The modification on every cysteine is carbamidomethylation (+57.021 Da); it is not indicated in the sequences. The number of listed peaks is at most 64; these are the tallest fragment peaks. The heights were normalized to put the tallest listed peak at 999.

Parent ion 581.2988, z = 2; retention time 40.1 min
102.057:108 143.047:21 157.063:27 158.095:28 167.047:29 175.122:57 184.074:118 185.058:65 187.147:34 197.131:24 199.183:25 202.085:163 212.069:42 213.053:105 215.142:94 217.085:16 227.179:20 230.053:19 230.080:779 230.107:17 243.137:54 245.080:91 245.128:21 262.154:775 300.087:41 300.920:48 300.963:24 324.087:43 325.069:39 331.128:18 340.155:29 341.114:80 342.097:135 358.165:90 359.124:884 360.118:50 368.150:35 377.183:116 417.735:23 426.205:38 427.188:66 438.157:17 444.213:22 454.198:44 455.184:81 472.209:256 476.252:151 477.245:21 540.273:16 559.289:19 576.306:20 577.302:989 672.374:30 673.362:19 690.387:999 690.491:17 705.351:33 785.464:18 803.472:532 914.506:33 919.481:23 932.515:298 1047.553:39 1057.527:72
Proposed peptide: NDELITVDSR
Match confidence: very strong
Elemental formula: C47H80N14O20 | Precursor error: +13.5 ppm | Bonds covered: 9 of 9 | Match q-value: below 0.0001 | Species: Carnobacterium divergens | Order not shown by the fragments: none
Identified fragments: {"y1 +R": 175.122, "y2 +S": 262.154, "y3 +D": 377.183, "y4 +V": 476.252, "y5 +T": 577.302, "y6 +I": 690.387, "y7 +L": 803.472, "y8 +E": 932.515, "y9 +D": 1047.553, "b2 +ND": 230.080, "b3 +E": 359.124, "b4 +L": 472.209, "y1-NH3": 158.095, "y2-NH3": 245.128, "y5-H2O": 559.289, "y6-H2O": 672.374, "y6-NH3": 673.362, "y7-H2O": 785.464, "y8-H2O": 914.506, "b2-H2O": 212.069, "b2-NH3": 213.053, "b3-H2O": 341.114, "b3-NH3": 342.097, "b4-H2O": 454.198, "b4-NH3": 455.184, "a2": 202.085, "a3": 331.128, "a4": 444.213, "internal-IT-CO": 187.147, "internal-IT-H2O": 197.131, "internal-LI-CO": 199.183, "internal-IT": 215.142, "internal-DE-CO": 217.085, "internal-LI": 227.179, "internal-EL": 243.137, "internal-DE": 245.080, "internal-DEL-H2O": 340.155, "internal-DEL": 358.165, "E immonium": 102.057}

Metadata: Enzyme used for proteolysis: trypsin. Fragment spectra were generated by HCD and measured on Q Exactive HF-X.